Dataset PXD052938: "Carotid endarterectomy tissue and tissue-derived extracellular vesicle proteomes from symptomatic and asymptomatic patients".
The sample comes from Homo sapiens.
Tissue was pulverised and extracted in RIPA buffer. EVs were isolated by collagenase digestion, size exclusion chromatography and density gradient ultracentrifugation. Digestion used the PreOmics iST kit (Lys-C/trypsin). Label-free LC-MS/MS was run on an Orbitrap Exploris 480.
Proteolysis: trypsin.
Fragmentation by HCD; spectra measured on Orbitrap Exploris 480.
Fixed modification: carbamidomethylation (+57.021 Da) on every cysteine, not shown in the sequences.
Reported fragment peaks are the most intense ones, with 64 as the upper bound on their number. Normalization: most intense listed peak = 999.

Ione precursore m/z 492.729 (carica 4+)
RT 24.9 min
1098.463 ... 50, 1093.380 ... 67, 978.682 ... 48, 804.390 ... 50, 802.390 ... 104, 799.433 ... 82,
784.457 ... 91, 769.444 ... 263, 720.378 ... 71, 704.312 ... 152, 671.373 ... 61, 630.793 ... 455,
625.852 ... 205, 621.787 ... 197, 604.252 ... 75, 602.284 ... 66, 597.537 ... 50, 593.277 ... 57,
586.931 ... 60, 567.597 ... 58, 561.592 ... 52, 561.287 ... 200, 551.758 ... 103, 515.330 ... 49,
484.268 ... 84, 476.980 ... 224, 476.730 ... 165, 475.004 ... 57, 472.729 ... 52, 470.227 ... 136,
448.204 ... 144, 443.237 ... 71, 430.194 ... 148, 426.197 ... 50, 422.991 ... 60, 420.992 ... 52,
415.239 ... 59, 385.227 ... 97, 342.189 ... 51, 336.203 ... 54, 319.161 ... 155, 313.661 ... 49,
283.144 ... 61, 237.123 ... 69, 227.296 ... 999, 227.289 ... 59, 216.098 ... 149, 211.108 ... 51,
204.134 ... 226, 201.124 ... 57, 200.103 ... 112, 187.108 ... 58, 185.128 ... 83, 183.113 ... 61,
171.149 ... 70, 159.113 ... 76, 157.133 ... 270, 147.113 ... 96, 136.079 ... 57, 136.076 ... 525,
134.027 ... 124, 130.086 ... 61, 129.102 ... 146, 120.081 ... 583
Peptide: RGQ(+0.98)TCVVHYTGM(+15.99)LEDGK - possible, 60%; else something else - possible, 40%
Peak annotations:
129.102 y1-H2O
130.086 y1-NH3
136.076 Imm-Y
147.113 y1
187.108 y2-NH3
204.134 y2
319.161 y3
336.203 int VVH
430.194 y4-H2O
448.204 y4
470.227 b8(2+)
476.730 precursor-CH4SO(4+)
476.980 precursor-CH4SO(4+) 13C
551.758 b9(2+)
561.287 y5
593.277 b10-H2O(2+)
602.284 b10(2+)
604.252 b5
621.787 b11-H2O(2+)
630.793 b11(2+)
704.312 b12(2+)
802.390 b7